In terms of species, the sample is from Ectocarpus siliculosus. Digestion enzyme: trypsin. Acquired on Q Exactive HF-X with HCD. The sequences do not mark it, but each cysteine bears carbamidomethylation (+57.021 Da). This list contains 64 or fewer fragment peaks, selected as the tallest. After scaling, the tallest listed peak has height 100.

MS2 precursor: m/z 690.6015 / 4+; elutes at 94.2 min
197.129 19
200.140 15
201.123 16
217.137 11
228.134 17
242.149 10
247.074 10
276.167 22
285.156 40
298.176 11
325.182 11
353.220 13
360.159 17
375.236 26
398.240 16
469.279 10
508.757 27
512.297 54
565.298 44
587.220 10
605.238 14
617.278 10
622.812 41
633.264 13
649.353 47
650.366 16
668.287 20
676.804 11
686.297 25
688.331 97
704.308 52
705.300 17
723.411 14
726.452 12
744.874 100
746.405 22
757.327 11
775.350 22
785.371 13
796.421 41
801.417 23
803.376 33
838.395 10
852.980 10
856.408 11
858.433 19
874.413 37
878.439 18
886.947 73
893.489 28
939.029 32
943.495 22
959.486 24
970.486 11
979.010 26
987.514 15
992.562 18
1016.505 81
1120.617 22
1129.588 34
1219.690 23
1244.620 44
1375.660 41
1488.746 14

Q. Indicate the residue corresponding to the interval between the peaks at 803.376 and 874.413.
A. A difference of 71.037 is observed; it matches alanine (A), residue mass 71.037.

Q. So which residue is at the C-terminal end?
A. Arginine (R)

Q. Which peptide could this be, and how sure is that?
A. VSSTEEAVALGNLLMDLGYFHHVTR (prob. 0.99)

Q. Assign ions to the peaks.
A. 276.167 (y2); 375.236 (y3); 512.297 (y4); 649.353 (y5); 325.182 (y5 2+); 796.421 (y6); 959.486 (y7); 1016.505 (y8); 508.757 (y8 2+); 1129.588 (y9); 565.298 (y9 2+); 1244.620 (y10); 622.812 (y10 2+); 1375.660 (y11); 688.331 (y11 2+); 1488.746 (y12); 744.874 (y12 2+); 801.417 (y13 2+); 858.433 (y14 2+); 886.947 (y15 2+); 943.495 (y16 2+); 979.010 (y17 2+); 633.264 (b6); 704.308 (b7); 803.376 (b8); 874.413 (b9); 987.514 (b10); 878.439 (y15-NH3 2+); 970.486 (y17-NH3 2+); 686.297 (b7-H2O); 785.371 (b8-H2O); 856.408 (b9-H2O); 200.140 (int NL-CO); 201.123 (int VT); 228.134 (int NL); 242.149 (int AVA); 247.074 (int MD); 285.156 (int LGN); 360.159 (int LMD); 398.240 (int LGNL)